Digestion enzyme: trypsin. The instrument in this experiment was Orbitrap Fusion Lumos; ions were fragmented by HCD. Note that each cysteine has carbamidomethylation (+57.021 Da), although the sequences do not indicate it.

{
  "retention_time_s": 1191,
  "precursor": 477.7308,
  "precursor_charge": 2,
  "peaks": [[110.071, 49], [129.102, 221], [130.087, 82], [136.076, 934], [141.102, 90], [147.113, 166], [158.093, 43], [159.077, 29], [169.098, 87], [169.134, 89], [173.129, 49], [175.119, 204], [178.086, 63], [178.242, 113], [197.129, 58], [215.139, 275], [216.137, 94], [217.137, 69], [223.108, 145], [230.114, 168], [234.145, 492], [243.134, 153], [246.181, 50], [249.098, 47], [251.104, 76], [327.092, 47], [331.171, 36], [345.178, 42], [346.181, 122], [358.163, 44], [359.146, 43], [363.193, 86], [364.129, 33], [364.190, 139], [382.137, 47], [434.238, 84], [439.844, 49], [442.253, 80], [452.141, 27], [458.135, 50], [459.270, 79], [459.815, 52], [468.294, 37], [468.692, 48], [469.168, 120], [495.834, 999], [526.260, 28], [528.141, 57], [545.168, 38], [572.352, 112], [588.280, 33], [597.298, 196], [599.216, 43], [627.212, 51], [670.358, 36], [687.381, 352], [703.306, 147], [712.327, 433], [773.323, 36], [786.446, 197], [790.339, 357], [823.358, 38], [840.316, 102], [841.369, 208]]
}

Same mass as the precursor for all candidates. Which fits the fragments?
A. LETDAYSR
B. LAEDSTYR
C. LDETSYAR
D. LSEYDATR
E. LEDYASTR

E, i.e. LEDYASTR. The matched b and y ions number 4 for A, 3 for B, 4 for C, 2 for D and 8 for E.

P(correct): 99%
Annotation: y1 +R (175.119); y3 +ST (363.193); y4 +A (434.238); y5 +Y (597.298); y6 +D (712.327); y7 +E (841.369); b2 +LE (243.134); b3 +D (358.163); y1-NH3 (158.093); y7-H2O (823.358); a2 (215.139); Y immonium (136.076)